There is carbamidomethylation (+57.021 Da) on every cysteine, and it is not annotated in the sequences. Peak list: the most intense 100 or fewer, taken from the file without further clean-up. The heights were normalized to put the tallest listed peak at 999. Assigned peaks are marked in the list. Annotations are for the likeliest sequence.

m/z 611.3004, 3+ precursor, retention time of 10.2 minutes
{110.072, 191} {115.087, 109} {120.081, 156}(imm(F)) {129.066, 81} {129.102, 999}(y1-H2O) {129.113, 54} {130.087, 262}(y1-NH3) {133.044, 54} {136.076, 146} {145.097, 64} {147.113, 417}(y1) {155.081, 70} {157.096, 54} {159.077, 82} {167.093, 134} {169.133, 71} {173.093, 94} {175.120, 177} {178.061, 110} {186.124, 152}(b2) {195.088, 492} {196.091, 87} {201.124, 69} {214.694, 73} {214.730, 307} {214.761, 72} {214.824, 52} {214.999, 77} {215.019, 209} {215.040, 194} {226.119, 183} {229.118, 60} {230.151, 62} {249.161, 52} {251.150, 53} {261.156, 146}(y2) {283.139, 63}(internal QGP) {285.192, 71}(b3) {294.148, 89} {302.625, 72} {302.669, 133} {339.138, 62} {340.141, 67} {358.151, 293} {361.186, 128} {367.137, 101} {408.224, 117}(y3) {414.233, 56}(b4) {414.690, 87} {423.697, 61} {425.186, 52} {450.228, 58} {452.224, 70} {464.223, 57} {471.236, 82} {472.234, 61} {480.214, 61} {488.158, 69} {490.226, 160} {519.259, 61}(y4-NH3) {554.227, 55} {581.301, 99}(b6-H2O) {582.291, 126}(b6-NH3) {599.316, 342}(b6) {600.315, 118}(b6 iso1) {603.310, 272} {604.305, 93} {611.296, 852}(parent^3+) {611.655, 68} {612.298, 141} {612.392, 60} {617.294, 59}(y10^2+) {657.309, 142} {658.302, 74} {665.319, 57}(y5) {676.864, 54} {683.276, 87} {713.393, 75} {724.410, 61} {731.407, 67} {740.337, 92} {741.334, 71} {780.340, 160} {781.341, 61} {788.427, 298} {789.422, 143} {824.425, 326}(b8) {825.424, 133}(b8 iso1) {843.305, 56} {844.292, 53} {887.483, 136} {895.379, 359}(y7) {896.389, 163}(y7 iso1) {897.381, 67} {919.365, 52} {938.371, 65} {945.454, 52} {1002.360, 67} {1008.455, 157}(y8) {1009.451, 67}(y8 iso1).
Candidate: KGVEQGPQIDDEQFNK [high, 99%]
Matched intensity: 40%; Backbone bonds with an ion: 10 of 15; Source protein: Aldehyde dehydrogenase domain-containing protein (LOC100833155, I1GZ41); Protein positions: 384-399; Order not shown by the fragments: K1-G2, Q5-G6, P7-Q8, E12-Q13

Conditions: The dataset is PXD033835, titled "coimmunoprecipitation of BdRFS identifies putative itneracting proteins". The biological source of the sample is Brachypodium distachyon. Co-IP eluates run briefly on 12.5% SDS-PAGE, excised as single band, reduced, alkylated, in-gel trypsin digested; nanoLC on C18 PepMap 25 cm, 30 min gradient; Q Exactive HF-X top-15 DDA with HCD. Sample details: material: leaf; health: healthy; extract: co-immunoprecipitation eluate, in-gel trypsin digest. Proteolysis was carried out with trypsin. These are HCD spectra.